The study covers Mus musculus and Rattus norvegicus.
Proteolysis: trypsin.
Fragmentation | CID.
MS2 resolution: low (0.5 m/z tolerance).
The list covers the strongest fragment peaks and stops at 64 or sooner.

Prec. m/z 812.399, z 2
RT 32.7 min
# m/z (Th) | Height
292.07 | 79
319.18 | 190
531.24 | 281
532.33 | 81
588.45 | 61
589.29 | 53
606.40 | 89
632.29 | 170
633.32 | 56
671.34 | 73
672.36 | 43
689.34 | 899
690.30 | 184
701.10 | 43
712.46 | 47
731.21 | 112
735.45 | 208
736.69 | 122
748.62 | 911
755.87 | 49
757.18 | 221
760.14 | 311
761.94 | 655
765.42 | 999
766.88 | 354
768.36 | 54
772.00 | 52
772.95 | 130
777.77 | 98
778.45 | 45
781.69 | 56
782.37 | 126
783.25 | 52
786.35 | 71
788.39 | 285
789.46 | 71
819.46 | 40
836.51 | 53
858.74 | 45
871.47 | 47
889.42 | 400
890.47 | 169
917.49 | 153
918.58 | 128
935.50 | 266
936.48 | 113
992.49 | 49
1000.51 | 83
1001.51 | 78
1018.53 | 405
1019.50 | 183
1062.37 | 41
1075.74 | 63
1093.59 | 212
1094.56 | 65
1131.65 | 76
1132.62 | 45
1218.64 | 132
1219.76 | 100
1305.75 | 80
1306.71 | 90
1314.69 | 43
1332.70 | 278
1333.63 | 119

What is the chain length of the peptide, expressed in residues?
The peptide has 15 residues.

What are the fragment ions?
  319.18 y3
  531.24 y5
  632.29 y6
  689.34 y7
  788.39 y8
  889.42 y9
  1018.53 y10
  1131.65 y11
  1218.64 y12
  1332.70 y13
  731.21 y14^2
  292.07 b2
  606.40 b5
  735.45 b6
  836.51 b7
  935.50 b8
  992.49 b9
  1093.59 b10
  1305.75 b12
  671.34 y7-H2O
  871.47 y9-H2O
  1000.51 y10-H2O
  1314.69 y13-H2O
  588.45 b5-H2O
  819.46 b7-NH3
  917.49 b8-H2O
  532.33 y5 isotope
  633.32 y6 isotope
  690.30 y7 isotope
  789.46 y8 isotope
  890.47 y9 isotope
  936.48 b8 isotope
  1019.50 y10 isotope
  1094.56 b10 isotope
  1132.62 y11 isotope
  1219.76 y12 isotope
  1333.63 y13 isotope

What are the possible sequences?
YKNSLETVGTPDSGR - 0.99

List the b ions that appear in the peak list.
b2, b5, b6, b7, b8, b9, b10 and b12.